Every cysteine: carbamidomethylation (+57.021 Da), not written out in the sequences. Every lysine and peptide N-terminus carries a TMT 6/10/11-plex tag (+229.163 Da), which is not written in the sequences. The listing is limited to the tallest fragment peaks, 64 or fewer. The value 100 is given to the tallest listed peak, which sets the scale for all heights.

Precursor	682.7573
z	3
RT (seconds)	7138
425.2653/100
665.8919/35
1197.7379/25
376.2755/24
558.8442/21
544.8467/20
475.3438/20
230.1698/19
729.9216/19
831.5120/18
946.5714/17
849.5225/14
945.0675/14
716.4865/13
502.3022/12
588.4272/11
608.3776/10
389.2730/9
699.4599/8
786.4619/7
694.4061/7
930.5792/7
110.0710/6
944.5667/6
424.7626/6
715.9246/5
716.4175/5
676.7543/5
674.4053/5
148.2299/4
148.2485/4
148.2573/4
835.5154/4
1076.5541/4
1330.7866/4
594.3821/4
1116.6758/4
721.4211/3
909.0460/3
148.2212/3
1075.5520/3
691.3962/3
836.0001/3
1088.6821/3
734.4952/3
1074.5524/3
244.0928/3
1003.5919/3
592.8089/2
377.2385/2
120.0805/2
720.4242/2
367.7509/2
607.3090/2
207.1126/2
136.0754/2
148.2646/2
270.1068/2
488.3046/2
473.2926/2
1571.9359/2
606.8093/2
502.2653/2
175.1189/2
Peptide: FKDPGLVDQLVK (prob. 99%)
Elemental formula: C87[13C]12H163N18[15N]3O24; Calculated mass: 2045.2493 Da; Precursor error: +0.4 ppm; Matched intensity: 74%; Backbone bonds with an ion: 11 of 11; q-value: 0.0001; Order not shown by the fragments: none
Annotation:
immonium F: 120.0805
tag ion: 230.1698
internal-DQ: 244.0928
internal-DPG: 270.1068
b2++: 367.7509
y1: 376.2755
b1: 377.2385
b3++: 425.2653
internal-KD: 473.2926
y2: 475.3438
b5++: 502.3022
b6++: 558.8442
y3: 588.4272
b7++: 608.3776
b8++: 665.8919
precursor-H2O+++: 676.7543
y4-NH3: 699.4599
y4: 716.4865
b9++: 729.9216
b2: 734.4952
b10++: 786.4619
y5: 831.5120
y11++: 835.5154
b11++: 836.0001
b3: 849.5225
y6: 930.5792
b4: 946.5714
b5: 1003.5919
a6: 1088.6821
b6: 1116.6758
y9: 1197.7379
b8: 1330.7866

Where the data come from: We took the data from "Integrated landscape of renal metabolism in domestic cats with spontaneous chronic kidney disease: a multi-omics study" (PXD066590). In terms of species, the sample is from Felis catus. Conditions of this sample: material: kidney medulla. The protease here was trypsin. The measurements were made on Orbitrap Fusion Lumos.